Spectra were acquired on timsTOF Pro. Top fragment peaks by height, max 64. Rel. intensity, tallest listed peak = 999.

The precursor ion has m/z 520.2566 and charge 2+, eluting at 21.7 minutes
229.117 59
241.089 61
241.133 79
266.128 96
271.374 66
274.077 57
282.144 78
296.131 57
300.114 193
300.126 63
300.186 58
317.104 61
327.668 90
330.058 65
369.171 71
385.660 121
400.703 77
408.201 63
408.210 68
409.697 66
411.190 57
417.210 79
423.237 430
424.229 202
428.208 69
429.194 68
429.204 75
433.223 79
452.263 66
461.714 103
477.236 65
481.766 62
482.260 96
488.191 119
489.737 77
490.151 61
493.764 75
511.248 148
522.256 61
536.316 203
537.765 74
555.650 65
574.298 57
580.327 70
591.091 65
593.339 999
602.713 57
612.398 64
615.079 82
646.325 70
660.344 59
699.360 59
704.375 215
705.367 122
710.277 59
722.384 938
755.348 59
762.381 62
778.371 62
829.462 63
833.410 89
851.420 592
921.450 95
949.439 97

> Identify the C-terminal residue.
It is arginine (R).

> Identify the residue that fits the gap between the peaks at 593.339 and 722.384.
The interval measures 129.045 and matches glutamate (E), residue mass 129.043.

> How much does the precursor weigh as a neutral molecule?
1038.499 Da, calculated as (m/z − 1.00728) × 2.

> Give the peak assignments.
423.237 = y3 +TFR, 536.316 = y4 +L, 593.339 = y5 +G, 722.384 = y6 +E, 851.420 = y7 +E, 704.375 = y6-H2O, 705.367 = y6-NH3, 833.410 = y7-H2O, 417.210 = y7-H2O++, 300.114 = b3-H2O, 511.248 = precursor-H2O++, 429.194 = internal EEGL

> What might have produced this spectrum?
TSEEGLTFR
Confidence in the match: 99%
Not ruled out: none close

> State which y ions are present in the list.
y3, y4, y5, y6 and y7.